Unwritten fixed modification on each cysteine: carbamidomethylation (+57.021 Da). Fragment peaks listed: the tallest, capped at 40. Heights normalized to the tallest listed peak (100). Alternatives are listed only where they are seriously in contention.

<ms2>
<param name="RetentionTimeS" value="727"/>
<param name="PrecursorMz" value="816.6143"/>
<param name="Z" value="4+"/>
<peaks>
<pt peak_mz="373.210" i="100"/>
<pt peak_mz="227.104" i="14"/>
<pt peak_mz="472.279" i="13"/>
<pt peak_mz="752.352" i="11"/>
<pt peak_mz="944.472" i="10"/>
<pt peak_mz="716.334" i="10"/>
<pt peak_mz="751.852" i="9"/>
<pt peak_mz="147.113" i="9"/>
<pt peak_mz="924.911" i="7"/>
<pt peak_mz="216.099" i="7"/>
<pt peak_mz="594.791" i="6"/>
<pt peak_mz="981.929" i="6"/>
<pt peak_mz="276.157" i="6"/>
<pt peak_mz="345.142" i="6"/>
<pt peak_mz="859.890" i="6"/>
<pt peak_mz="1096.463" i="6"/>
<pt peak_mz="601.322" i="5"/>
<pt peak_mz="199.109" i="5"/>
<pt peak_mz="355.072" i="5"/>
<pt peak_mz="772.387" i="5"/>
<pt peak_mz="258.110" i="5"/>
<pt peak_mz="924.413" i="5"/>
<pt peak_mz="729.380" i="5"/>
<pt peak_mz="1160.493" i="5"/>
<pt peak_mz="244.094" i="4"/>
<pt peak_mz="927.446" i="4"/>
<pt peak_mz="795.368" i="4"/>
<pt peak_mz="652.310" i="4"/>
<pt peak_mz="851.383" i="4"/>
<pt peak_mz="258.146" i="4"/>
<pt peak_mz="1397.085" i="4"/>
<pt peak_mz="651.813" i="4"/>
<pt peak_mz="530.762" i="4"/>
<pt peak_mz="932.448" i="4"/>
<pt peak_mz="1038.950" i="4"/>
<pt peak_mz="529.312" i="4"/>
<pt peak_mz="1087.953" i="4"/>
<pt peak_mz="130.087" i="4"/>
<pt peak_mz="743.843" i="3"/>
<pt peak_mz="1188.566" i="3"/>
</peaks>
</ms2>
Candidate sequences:
#1 RKELEM[+15.9949]EQQNEASEEN[+0.9840]NDQQSQEVPEK: strong
#2 RKELEM[+15.9949]EQQNEASEENN[+0.9840]DQQSQEVPEK: very weak
Positional isomers that this scan does not fully resolve.
Mods: oxidation on M6 and deamidation on N16
Chemical formula: C129H207N39O58S
Calculated mass: 3262.4168 Da
Precursor error: +3.5 ppm
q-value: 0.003
Observed mass: 3262.428 Da
Residues the ladder does not order: R1-E7, Q20-S21
Peaks accounted for (best match):
- 373.210: y3
- 227.104: internal PE
- 472.279: y4
- 752.352: b12++ M+1
- 944.472: y8
- 716.334: b11++
- 751.852: b12++
- 147.113: y1
- 924.911: b15++ M+1
- 216.099: internal QS
- 594.791: b9++
- 981.929: b16++
- 276.157: y2
- 345.142: internal SQE
- 859.890: b14++
- 1096.463: b18++
- 601.322: y5
- 199.109: internal PE-CO
- 258.110: internal EQ
- 924.413: b15++
- 729.380: y6
- 1160.493: b19++
- 244.094: internal NE
- 927.446: y8-NH3
- 795.368: b13++
- 652.310: b10++ M+1
- 851.383: b14-NH3++
- 258.146: y2-H2O
- 651.813: b10++
- 530.762: b8++
- 932.448: b7
- 1038.950: b17++
- 1087.953: b18-NH3++
- 130.087: y1-NH3
- 1188.566: b9

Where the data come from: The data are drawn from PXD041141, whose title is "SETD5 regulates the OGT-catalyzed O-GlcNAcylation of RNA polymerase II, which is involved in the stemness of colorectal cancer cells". organism=Homo sapiens. The study asks how SETD5 drives stemness of colorectal cancer cells and whether it mediates OGT-catalyzed O-GlcNAcylation of RNA polymerase II. For mass spectrometry, Flag-tagged SETD5 was expressed in HEK293T cells together with OGT under OGA inhibitor (Thiamet-G) treatment, immunoprecipitated, and gel-digested to map its O-GlcNAcylation sites. Experimental condition: strain: HEK293T; material: cells, anti-FLAG immunoprecipitate (SETD5 gel band); genotype: Flag-SETD5 and OGT overexpression; treatment: Thiamet-G (OGA inhibitor); extract: anti-FLAG immunoprecipitation, in-gel tryptic digest. The protease used was trypsin. Acquisition: HCD on Orbitrap Fusion Lumos.